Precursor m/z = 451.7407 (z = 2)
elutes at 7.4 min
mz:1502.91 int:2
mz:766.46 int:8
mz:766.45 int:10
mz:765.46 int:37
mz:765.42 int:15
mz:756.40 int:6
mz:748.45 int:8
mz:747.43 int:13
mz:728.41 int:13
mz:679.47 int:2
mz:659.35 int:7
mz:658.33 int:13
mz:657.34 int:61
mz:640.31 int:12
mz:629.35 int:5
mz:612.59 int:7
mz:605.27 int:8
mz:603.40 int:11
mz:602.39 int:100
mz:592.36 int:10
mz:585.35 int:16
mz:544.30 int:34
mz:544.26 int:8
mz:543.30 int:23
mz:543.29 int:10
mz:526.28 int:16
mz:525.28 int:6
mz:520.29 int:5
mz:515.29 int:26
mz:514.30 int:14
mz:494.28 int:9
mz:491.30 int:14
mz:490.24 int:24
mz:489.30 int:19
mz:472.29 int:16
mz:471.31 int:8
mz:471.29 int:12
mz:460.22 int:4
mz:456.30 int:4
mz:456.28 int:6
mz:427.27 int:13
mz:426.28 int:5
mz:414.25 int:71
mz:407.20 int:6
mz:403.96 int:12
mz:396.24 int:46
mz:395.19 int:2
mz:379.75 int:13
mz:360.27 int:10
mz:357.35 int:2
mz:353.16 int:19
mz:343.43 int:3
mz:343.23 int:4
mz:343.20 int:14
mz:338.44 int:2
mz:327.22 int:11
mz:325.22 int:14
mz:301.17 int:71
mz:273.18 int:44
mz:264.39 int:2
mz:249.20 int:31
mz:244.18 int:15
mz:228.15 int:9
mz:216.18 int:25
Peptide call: HYIENVK (confidence 99%)
Molecular formula: C41H63N11O12; Calculated mass: 901.4658 Da; Specificity: one end was not made by the enzyme; Stretches of unproven order: none
Annotation: 228.15 y2-H2O, 273.18 a2, 301.17 b2, 343.20 y3-NH3, 360.27 y3, 396.24 b3-H2O, 414.25 b3, 471.29 y4-H2O, 472.29 y4-NH3, 489.30 y4, 515.29 a4, 525.28 b4-H2O, 543.30 b4, 544.26 b4 M+1, 585.35 y5-NH3, 602.39 y5, 603.40 y5 M+1, 629.35 a5, 640.31 b5-NH3, 657.34 b5, 658.33 b5 M+1, 728.41 a6, 747.43 y6-H2O, 756.40 b6, 765.46 y6, 766.45 y6 M+1

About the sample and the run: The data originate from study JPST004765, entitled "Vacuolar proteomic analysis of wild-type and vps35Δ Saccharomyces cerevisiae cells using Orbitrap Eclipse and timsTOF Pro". Sample species: Saccharomyces cerevisiae. The digesting enzyme was trypsin. Fragments were measured at unit resolution, so match them within 0.5 m/z.